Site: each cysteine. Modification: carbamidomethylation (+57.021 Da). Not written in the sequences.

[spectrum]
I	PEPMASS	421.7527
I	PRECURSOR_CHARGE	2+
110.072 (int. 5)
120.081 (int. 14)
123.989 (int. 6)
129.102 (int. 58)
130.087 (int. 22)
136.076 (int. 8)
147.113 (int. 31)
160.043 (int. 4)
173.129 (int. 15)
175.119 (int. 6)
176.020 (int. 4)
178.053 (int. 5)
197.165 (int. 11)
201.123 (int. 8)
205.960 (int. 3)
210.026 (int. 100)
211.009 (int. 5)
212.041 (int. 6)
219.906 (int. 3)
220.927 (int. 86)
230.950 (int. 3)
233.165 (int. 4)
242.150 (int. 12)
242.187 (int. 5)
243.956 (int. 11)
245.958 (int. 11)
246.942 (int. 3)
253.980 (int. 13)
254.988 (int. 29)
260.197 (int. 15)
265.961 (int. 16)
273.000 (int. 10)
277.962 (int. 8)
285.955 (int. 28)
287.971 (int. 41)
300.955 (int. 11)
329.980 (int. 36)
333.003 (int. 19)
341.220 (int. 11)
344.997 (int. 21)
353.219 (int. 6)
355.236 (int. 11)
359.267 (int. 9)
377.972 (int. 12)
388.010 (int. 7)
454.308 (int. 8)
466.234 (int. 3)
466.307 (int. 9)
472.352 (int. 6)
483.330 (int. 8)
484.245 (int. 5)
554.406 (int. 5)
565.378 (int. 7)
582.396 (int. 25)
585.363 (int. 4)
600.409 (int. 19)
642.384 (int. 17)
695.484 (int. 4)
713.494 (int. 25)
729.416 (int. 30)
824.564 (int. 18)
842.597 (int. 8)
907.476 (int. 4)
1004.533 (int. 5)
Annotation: 147.11 [y1 +K] | 359.27 [y3 +LV] | 585.36 [y5 +PE] | 642.38 [y6 +G] | 729.42 [y7 +S] | 201.12 [b2 +LS] | 484.25 [b5 +GPE] | 129.10 [y1-H2O] | 130.09 [y1-NH3] | 466.23 [b5-H2O] | 173.13 [a2]
Peptide: LSGPELVK 85% / LSGPEVLK 5%
Mods: none
Precursor mass error: -0.1 ppm
Share of listed intensity explained: 21%
Backbone bonds with an ion: 5 of 7
Neutral mass: 841.491 Da
Residues the ladder does not order: P4-E5, L6-V7

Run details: The protein sample was treated with trypsin for digestion. These are deconvoluted peaks, so an ion of higher charge, the precursor included, can appear at its 1+ m/z.